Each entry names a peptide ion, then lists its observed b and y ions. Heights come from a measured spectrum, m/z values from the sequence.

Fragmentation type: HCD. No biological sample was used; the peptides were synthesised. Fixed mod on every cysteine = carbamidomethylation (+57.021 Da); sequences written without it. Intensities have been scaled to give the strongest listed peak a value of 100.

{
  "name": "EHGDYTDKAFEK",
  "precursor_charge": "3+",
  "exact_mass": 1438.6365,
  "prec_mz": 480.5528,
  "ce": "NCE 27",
  "peaks": [[147.1128, 31, "y1"], [267.1088, 29, "b2"], [276.1554, 7, "y2"], [311.6816, 13, "y5++"], [324.1302, 3, "b3"], [369.1951, 6, "y6++"], [419.7189, 8, "y7++"], [423.2238, 14, "y3"], [439.1572, 8, "b4"], [494.2609, 40, "y4"], [501.2505, 40, "y8++"], [509.2173, 4, "b9++"], [558.7640, 8, "y9++"], [582.7515, 6, "b10++"], [587.2748, 100, "y10++"], [602.2205, 10, "b5"], [622.3559, 15, "y5"], [647.2728, 11, "b11++"], [655.8042, 7, "y11++"], [703.2682, 4, "b6"], [737.3828, 21, "y6"], [818.2952, 8, "b7"], [838.4305, 9, "y7"], [946.3901, 2, "b8"], [1001.4938, 2, "y8"]]
}

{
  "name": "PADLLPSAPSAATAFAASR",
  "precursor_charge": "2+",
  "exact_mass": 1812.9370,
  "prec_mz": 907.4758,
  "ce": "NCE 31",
  "peaks": [[169.0972, 4, "b2"], [175.1190, 1, "y1"], [262.1510, 1, "y2"], [284.1241, 54, "b3"], [333.1881, 1, "y3"], [397.2082, 71, "b4"], [404.2252, 1, "y4"], [510.2922, 26, "b5"], [525.2723, 2, "y11++"], [551.2936, 1, "y5"], [560.7909, 1, "y12++"], [607.3450, 2, "b6"], [622.3307, 1, "y6"], [652.8333, 6, "y14++"], [694.3770, 1, "b7"], [709.3754, 2, "y15++"], [723.3784, 1, "y7"], [765.4141, 2, "b8"], [794.4155, 2, "y8"], [865.4526, 1, "y9"], [952.4847, 1, "y10"], [1049.5375, 25, "y11"], [1120.5746, 3, "y12"], [1207.6066, 5, "y13"], [1263.6580, 1, "b14"], [1304.6593, 100, "y14"], [1417.7434, 5, "y15"], [1530.8275, 1, "y16"], [1645.8544, 1, "y17"]]
}

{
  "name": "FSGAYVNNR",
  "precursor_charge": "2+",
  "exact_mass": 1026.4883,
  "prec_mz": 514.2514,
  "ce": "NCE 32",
  "peaks": [[175.1190, 5, "y1"], [235.1077, 26, "b2"], [251.6402, 1, "y4++"], [289.1619, 4, "y2"], [292.1292, 19, "b3"], [333.1719, 6, "y5++"], [363.1663, 6, "b4"], [368.6905, 1, "y6++"], [397.2012, 1, "y7++"], [403.2048, 28, "y3"], [440.7172, 1, "y8++"], [502.2732, 46, "y4"], [526.2296, 1, "b5"], [625.2980, 1, "b6"], [665.3365, 67, "y5"], [736.3737, 18, "y6"], [793.3951, 100, "y7"], [880.4272, 54, "y8"]]
}

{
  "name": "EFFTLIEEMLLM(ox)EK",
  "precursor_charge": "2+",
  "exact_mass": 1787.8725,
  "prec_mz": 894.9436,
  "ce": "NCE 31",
  "peaks": [[147.1128, 52, "y1"], [277.1183, 95, "b2"], [423.1908, 92, "y3"], [424.1867, 25, "b3"], [536.2748, 58, "y4"], [649.3589, 21, "y5"], [751.4025, 19, "b6"], [780.3994, 20, "y6"], [909.4420, 61, "y7"], [1038.4846, 80, "y8"], [1151.5686, 100, "y9"], [1264.6527, 28, "y10"]]
}

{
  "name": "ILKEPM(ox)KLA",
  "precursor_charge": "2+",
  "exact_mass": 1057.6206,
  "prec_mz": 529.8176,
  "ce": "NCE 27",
  "peaks": [[203.1390, 15, "y2"], [227.1754, 39, "b2"], [331.2340, 8, "y3"], [355.2704, 11, "b3"], [416.7335, 90, "y7++"], [428.7517, 27, "b7++"], [473.2755, 47, "y8++"], [478.2694, 8, "y4"], [484.3130, 37, "b4"], [485.2937, 67, "b8++"], [575.3221, 65, "y5"], [704.3647, 28, "y6"], [728.4011, 7, "b6"], [832.4597, 100, "y7"], [856.4961, 23, "b7"], [945.5438, 15, "y8"]]
}

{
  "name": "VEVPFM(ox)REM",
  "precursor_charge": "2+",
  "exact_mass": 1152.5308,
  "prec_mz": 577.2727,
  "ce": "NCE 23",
  "peaks": [[150.0583, 1, "y1"], [229.1183, 78, "b2"], [328.1867, 33, "b3"], [365.1566, 1, "y5++"], [413.6830, 51, "y6++"], [425.2395, 1, "b4"], [435.2020, 1, "y3"], [463.2172, 42, "y7++"], [502.7471, 2, "b8++"], [572.3079, 1, "b5"], [582.2374, 2, "y4"], [719.3433, 1, "b6"], [729.3058, 4, "y5"], [826.3586, 100, "y6"], [875.4444, 1, "b7"], [925.4270, 19, "y7"], [1004.4870, 1, "b8"], [1054.4696, 3, "y8"]]
}

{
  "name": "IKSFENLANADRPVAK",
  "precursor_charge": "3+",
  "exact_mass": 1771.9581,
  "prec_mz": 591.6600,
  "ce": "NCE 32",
  "peaks": [[147.1128, 12, "y1"], [218.1499, 9, "y2"], [242.1863, 18, "b2"], [285.6897, 4, "y5++"], [303.1683, 1, "b5++"], [317.2183, 1, "y3"], [329.2183, 4, "b3"], [360.1898, 1, "b6++"], [378.7218, 1, "y7++"], [414.2711, 7, "y4"], [416.7318, 1, "b7++"], [435.7432, 5, "y8++"], [471.2618, 5, "y9++"], [476.2867, 1, "b4"], [527.8038, 3, "y10++"], [570.3722, 11, "y5"], [584.8253, 10, "y11++"], [605.3293, 1, "b5"], [649.3466, 14, "y12++"], [680.3544, 1, "b12++"], [685.3992, 8, "y6"], [719.3723, 8, "b6"], [722.8808, 16, "y13++"], [728.8808, 1, "b13++"], [756.4363, 11, "y7"], [766.3968, 100, "y14++"], [778.4150, 4, "b14++"], [813.9335, 3, "b15++"], [830.4443, 17, "y15++"], [832.4564, 4, "b7"], [870.4792, 28, "y8"], [903.4935, 1, "b8"], [941.5163, 26, "y9"], [1054.6003, 5, "y10"], [1168.6433, 4, "y11"], [1203.6005, 1, "b11"], [1297.6859, 3, "y12"]]
}

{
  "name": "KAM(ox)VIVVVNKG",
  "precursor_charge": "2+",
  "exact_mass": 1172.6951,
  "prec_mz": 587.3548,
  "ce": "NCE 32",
  "peaks": [[200.1394, 7, "b2"], [204.1343, 59, "y2"], [318.1772, 39, "y3"], [347.1747, 9, "b3"], [379.2357, 6, "b7++"], [417.2456, 25, "y4"], [446.2432, 17, "b4"], [516.3140, 17, "y5"], [559.3272, 46, "b5"], [615.3824, 22, "y6"], [658.3956, 79, "b6"], [728.4665, 13, "y7"], [757.4641, 100, "b7"], [856.5325, 45, "b8"], [970.5754, 15, "b9"], [974.5703, 7, "y9"], [1045.6074, 9, "y10"]]
}

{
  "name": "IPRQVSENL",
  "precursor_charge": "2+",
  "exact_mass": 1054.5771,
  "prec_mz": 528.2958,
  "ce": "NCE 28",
  "peaks": [[132.1019, 20, "y1"], [211.1441, 3, "b2"], [246.1448, 41, "y2"], [297.6897, 2, "b5++"], [341.2057, 6, "b6++"], [367.2452, 4, "b3"], [375.1874, 3, "y3"], [405.7271, 16, "b7++"], [462.2195, 7, "y4"], [462.7485, 54, "b8++"], [471.7538, 30, "y8++"], [495.3038, 6, "b4"], [594.3722, 46, "b5"], [681.4042, 24, "b6"], [810.4468, 100, "b7"], [845.4476, 11, "y7"], [924.4897, 54, "b8"], [942.5003, 58, "y8"]]
}

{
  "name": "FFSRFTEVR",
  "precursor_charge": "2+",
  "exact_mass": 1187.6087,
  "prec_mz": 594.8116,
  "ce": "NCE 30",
  "peaks": [[175.1190, 33, "y1"], [274.1874, 100, "y2"], [295.1441, 8, "b2"], [447.7432, 2, "y7++"], [504.2776, 5, "y4"], [538.2772, 5, "b4"], [651.3461, 12, "y5"], [786.3933, 2, "b6"], [915.4359, 89, "b7"], [1014.5043, 17, "b8"]]
}

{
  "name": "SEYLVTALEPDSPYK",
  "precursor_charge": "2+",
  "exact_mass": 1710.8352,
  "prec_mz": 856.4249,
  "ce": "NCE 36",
  "peaks": [[147.1128, 8, "y1"], [217.0819, 79, "b2"], [310.1761, 13, "y2"], [380.1452, 98, "b3"], [407.2289, 52, "y3"], [493.2293, 16, "b4"], [494.2609, 54, "y4"], [592.2977, 4, "b5"], [609.2878, 5, "y5"], [706.3406, 100, "y6"], [835.3832, 17, "y7"], [948.4673, 19, "y8"], [1019.5044, 18, "y9"], [1120.5521, 42, "y10"], [1219.6205, 19, "y11"], [1332.7046, 3, "y12"]]
}

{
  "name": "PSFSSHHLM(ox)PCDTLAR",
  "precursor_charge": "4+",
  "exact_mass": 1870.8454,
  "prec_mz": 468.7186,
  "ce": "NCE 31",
  "peaks": [[175.1190, 25, "y1"], [180.1237, 2, "y3++"], [185.0921, 15, "b2"], [230.6475, 1, "y4++"], [246.1561, 52, "y2"], [322.1454, 1, "b6++"], [332.1605, 3, "b3"], [347.4921, 19, "b9+++"], [359.2401, 68, "y3"], [390.6748, 40, "b7++"], [416.7027, 12, "y7++"], [419.1925, 1, "b4"], [447.2169, 41, "b8++"], [456.2167, 1, "y11+++"], [460.2878, 62, "y4"], [490.2204, 2, "y8++"], [505.2115, 1, "b13+++"], [506.2245, 3, "b5"], [520.7346, 100, "b9++"], [569.2609, 4, "b10++"], [575.3148, 71, "y5"], [615.2919, 5, "y10++"], [643.2834, 14, "b6"], [649.2762, 4, "b11++"], [706.7897, 6, "b12++"], [735.3454, 14, "y6"], [757.3136, 1, "b13++"], [780.3423, 12, "b7"], [832.3982, 13, "y7"], [893.4265, 6, "b8"], [1040.4618, 9, "b9"]]
}